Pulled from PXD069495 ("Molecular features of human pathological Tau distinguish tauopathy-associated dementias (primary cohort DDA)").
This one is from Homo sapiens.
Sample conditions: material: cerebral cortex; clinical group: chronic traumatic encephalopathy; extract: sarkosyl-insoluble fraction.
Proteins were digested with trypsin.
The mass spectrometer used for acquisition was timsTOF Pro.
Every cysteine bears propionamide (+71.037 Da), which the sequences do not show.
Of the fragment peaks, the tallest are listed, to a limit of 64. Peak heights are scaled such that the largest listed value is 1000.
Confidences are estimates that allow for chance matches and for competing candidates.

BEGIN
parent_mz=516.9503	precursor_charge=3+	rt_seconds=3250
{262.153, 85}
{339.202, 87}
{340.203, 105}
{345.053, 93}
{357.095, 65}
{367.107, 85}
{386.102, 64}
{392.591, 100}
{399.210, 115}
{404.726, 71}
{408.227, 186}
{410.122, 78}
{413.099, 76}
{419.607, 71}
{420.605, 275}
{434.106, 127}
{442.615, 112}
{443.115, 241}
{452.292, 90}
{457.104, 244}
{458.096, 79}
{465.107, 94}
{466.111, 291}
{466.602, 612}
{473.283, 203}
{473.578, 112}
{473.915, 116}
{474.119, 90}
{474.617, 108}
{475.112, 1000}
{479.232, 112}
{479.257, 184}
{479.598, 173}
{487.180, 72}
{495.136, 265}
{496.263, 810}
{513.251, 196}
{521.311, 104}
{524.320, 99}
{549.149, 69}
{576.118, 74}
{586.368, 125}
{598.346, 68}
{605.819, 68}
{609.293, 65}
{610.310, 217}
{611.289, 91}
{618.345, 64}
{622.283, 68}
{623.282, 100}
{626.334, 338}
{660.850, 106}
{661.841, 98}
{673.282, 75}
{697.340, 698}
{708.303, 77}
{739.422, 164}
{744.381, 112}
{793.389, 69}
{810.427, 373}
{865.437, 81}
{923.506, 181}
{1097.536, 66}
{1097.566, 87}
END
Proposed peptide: LPQICLLSNPHSR
Confidence: firm, 99%
Elemental formula: C67H113N21O19S; Precursor error: +3.1 ppm; Backbone bonds with an ion: 10 of 12; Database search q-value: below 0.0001; Protein's organism: Homo sapiens; Observed mass: 1547.829 Da; Cleavage: one end was not made by the enzyme; Residues the ladder does not order: P2-Q3, S12-R13
Peak assignments: y2 = 262.153, b3 = 339.202, y3 = 399.210, b4 = 452.292, y4-17 = 479.232, y12(3+) = 479.257, y4 = 496.263, int. PQIC = 513.251, y10(2+) = 605.819, y5 = 610.310, b5 = 626.334, y11-18(2+) = 660.850, y6 = 697.340, b6 = 739.422, y7-17 = 793.389, y7 = 810.427, y8 = 923.506, y9 = 1097.566